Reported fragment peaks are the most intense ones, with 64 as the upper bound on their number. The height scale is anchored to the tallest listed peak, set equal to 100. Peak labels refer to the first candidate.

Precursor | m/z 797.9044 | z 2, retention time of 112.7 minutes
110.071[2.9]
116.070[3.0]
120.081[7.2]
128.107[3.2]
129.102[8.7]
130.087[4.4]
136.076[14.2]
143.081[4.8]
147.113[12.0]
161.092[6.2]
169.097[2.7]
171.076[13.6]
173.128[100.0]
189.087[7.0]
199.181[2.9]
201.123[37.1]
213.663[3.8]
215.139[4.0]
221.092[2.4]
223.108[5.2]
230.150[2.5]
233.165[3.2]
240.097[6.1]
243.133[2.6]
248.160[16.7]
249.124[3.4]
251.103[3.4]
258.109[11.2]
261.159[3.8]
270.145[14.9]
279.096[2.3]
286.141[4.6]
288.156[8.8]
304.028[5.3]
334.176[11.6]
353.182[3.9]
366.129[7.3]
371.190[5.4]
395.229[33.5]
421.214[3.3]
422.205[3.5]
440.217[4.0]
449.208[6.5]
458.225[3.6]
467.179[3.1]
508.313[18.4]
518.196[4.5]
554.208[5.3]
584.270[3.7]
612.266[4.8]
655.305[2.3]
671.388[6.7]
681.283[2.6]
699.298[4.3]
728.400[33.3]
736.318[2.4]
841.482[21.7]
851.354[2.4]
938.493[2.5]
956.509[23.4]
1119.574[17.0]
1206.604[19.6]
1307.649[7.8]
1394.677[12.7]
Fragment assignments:
ion	m/z
immonium F	120.081
y1-H2O	129.102
y1-NH3	130.087
immonium Y	136.076
y1	147.113
ST-CO internal	161.092
ST-H2O internal	171.076
a2	173.128
ST internal	189.087
b2	201.123
GY internal	221.092
SY-CO internal	223.108
y2-H2O	230.150
IF-CO internal	233.165
y2	248.160
FT internal	249.124
SY internal	251.103
IF internal	261.159
b3-H2O	270.145
YD internal	279.096
DIG internal	286.141
b3	288.156
IGY internal	334.176
SYD internal	366.129
b4-H2O	371.190
y3	395.229
b5-H2O	458.225
TSYD internal	467.179
y4	508.313
y6	728.400
b7-H2O	736.318
y7	841.482
y8-H2O	938.493
y8	956.509
y9	1119.574
y10	1206.604
y11	1307.649
y12	1394.677
Candidate sequences:
- SLSTSYDIGYIFTK (99%)
PTMs: none
Precursor error: +1.0 ppm
Intensity explained: 82%
Bonds covered: 11 of 13
Organism: Helicobacter cinaedi
Observed mass: 1593.794 Da
Order taken from the database: S1-L2, G9-Y10

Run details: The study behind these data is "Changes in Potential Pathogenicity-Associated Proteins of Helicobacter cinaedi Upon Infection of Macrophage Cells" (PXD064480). This one is from Helicobacter cinaedi CCUG 18818 = ATCC BAA-847. Conditions of this sample: strain: ATCC BAA-847. Proteins were proteolysed with trypsin. The instrument used was Q Exactive HF.